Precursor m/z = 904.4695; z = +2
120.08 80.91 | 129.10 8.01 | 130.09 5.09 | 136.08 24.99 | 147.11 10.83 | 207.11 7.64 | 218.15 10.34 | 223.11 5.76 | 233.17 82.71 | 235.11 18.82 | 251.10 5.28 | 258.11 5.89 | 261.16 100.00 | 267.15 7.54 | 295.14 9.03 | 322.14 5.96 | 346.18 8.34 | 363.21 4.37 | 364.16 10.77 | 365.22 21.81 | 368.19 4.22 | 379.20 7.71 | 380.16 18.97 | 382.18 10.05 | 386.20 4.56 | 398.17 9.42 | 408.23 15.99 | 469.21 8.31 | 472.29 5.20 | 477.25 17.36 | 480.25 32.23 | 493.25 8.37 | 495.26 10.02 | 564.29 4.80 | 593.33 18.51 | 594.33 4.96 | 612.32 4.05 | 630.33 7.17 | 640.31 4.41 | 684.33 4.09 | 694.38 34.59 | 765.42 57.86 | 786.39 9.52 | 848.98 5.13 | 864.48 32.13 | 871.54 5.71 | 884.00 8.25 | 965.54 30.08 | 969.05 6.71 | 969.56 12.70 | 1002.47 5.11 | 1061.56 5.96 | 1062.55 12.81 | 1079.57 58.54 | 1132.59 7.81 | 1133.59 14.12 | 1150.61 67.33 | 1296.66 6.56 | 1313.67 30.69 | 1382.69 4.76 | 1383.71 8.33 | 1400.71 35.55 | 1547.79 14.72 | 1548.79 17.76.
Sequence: LFFSYANTVATIDFAK (confident)
Chemical formula: C87H126N18O24 | Monoisotopic mass: 1806.9192 Da | Precursor error: +2.9 ppm | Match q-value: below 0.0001
Marked peaks:
147.11  y1
218.15  y2
365.22  y3
480.25  y4
593.33  y5
694.38  y6
765.42  y7
864.48  y8
965.54  y9
1079.57  y10
1150.61  y11
1313.67  y12
1400.71  y13
1547.79  y14
261.16  b2
408.23  b3
495.26  b4
129.10  y1-18
130.09  y1-17
1061.56  y10-18
1062.55  y10-17
1132.59  y11-18
1133.59  y11-17
1296.66  y12-17
1382.69  y13-18
477.25  b4-18
640.31  b5-18
233.17  a2
207.11  int(FS-28)
223.11  int(SY-28)
235.11  int(FS)
251.10  int(SY)
267.15  int(FF-28)
295.14  int(FF)
322.14  int(SYA)
364.16  int(FFS-18)
380.16  int(FSY-18)
382.18  int(FFS)
386.20  int(ANTV)
398.17  int(FSY)
469.21  int(FSYA)
120.08  imm F
136.08  imm Y
1548.79  y14 isotope

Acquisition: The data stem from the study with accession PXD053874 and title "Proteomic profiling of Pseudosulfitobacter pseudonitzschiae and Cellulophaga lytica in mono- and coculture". Organisms in this study: Cellulophaga lytica and Pseudosulfitobacter pseudonitzschiae. Sample details: material: cells from agar colonies; medium: RMAR agar (1.2% agar). Digestion protease: trypsin. Acquisition details: instrument Orbitrap Exploris 480, fragmentation HCD.